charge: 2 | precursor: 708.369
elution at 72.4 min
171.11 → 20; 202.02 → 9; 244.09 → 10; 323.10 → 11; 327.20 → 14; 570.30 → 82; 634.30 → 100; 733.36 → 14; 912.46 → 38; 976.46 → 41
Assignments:
| m/z | ion |
|---|---|
| 634.30 | y_6 |
| 733.36 | y_7 |
| 976.46 | y_9 |
| 171.11 | b_2 |
| 327.20 | b_4 |
| 570.30 | y_6-CH4SO |
| 244.09 | internal-NE |
Candidate peptides:
  VAVGINEVPSGM(+15.99)AR (0.90)
PTMs: oxidation on M12
Molecular formula: C59H102N18O20S
Theoretical neutral mass: 1414.7238 Da
Intensity explained: 83%
Bond coverage: 5 of 13
Order not fixed by the main ion series: V1-A2, V3-G4, N6-E7, P9-R14

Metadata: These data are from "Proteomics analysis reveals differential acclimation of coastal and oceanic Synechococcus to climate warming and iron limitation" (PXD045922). Sample details: organism: Synechococcus sp; material: cells; medium: Aquil synthetic seawater. enzyme=trypsin. Spectra were acquired on Q Exactive.